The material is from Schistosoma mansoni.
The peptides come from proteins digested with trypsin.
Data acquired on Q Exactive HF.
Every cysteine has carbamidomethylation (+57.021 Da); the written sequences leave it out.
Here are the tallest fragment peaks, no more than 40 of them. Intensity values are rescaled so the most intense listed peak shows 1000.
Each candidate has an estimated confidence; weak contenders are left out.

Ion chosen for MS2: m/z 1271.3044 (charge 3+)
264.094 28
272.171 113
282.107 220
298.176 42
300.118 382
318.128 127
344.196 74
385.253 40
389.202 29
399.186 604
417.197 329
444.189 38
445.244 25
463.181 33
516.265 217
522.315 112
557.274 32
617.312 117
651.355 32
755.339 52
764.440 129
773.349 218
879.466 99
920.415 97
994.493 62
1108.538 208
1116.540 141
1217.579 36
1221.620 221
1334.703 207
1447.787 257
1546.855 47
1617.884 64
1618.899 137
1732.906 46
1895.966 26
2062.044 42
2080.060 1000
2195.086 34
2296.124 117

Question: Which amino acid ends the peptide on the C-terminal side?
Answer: R (arginine).

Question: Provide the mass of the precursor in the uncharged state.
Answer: 3810.891 Da, i.e. (m/z − 1.00728) × 3.

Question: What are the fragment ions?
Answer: 272.171 y(2) +PR | 385.253 y(3) +L | 522.315 y(4) +H | 651.355 y(5) +E | 764.440 y(6) +I | 879.466 y(7) +D | 994.493 y(8) +D | 1108.538 y(9) +N | 1221.620 y(10) +L | 1334.703 y(11) +L | 1447.787 y(12) +L | 1546.855 y(13) +V | 1617.884 y(14) +A | 1732.906 y(15) +D | 1895.966 y(16) +Y | 2080.060 y(18) +PS | 2195.086 y(19) +D | 2296.124 y(20) +T | 318.128 b(3) +(ac)-STS | 417.197 b(4) +V | 516.265 b(5) +V | 617.312 b(6) +T | 2062.044 y(18)-H2O | 300.118 b(3)-H2O | 399.186 b(4)-H2O | 389.202 a(4) | 298.176 internal VTP | 344.196 internal PVF | 444.189 internal PVSC | 445.244 internal TPVF | 463.181 internal DPSY | 557.274 internal PVSCL

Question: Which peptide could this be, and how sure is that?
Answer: {"(ac)-STSVVTPVFPVSCLTDPSYDAVLLLNDDIEHLPR": "firm"}

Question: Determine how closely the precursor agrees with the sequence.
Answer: The mass error is -2.9 ppm, as the calculated m/z is 1271.3081.

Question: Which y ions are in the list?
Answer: y2, y3, y4, y5, y6, y7, y8, y9, y10, y11, y12, y13, y14, y15, y16, y18, y19 and y20.

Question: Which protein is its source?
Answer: Leucine aminopeptidase 1 (D6BNU4), residues 2 to 35; the same sequence is also encoded elsewhere (other genes: 1).

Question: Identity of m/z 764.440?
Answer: The peak at m/z 764.440 is y(6): the last 6 residues (IEHLPR), charge 1+.